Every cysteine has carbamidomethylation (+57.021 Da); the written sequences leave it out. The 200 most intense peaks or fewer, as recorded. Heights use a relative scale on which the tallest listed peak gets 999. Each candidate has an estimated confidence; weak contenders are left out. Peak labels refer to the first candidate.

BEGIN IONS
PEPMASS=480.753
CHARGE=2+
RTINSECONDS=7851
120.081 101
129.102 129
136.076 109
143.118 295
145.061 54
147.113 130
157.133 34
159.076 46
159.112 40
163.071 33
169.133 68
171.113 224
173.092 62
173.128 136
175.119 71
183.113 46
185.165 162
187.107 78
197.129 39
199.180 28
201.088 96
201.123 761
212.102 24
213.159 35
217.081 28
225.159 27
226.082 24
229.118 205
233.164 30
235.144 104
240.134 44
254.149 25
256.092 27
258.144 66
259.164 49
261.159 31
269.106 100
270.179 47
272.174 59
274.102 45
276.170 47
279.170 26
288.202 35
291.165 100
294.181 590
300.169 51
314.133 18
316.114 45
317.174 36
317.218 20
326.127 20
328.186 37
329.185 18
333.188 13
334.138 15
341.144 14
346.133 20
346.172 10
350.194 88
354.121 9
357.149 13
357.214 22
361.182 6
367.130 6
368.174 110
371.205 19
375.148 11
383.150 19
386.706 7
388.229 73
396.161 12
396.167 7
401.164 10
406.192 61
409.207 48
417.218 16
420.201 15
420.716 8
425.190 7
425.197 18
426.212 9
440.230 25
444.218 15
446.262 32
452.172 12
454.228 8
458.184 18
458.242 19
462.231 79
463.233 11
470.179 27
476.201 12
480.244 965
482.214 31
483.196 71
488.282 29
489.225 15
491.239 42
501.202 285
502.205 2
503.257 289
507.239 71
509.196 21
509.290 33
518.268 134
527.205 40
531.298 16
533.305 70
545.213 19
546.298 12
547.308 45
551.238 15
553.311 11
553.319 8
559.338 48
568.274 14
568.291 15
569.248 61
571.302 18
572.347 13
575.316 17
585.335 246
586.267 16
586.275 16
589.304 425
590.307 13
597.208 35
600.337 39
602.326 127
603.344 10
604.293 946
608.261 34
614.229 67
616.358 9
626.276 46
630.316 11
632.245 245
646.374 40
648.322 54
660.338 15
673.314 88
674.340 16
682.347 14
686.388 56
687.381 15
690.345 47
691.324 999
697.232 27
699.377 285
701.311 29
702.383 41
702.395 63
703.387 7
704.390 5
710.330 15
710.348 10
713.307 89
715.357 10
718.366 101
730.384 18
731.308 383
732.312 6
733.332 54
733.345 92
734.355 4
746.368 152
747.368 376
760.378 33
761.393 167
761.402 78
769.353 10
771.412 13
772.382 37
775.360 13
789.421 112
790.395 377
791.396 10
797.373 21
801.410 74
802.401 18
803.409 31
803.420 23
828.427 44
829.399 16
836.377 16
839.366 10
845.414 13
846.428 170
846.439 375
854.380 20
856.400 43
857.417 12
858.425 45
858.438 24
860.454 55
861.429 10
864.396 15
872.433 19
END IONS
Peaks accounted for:
147.113  y_1 +K
291.165  y_3 +GS
406.192  y_4 +D
507.239  y_5 +T
604.293  y_6 +P
691.324  y_7 +S
790.395  y_8 +V
171.113  b_2 +GL
270.179  b_3 +V
357.214  b_4 +S
129.102  y_1-H2O
489.225  y_5-H2O
673.314  y_7-H2O
772.382  y_8-H2O
143.118  a_2
256.092  int(TDG-H2O)
274.102  int(TDG)
314.133  int(PTD)
401.164  int(SPTD)
458.184  int(PTDGS)
791.396  y_8 isotope
Call: GLVSPTDGSK
Est. probability: 99%
Molecular formula: C40H69N11O16
Theoretical neutral mass: 959.4924 Da
Cleavages seen: 7 of 9
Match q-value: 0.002
Observed mass: 959.491 Da
Cleavage: one end was not made by the enzyme
Residues the ladder does not order: G1-L2, G8-S9

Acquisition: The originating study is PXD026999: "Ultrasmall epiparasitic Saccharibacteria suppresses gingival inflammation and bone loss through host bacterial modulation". The analysed material came from Schaalia odontolytica. The sample: material: cell wall; medium: brain heart infusion (BHI) broth; time: 24 h growth; extract: mutanolysin-released cell wall proteins. The proteins underwent trypsin digestion. Mass spectrometer: Orbitrap Fusion.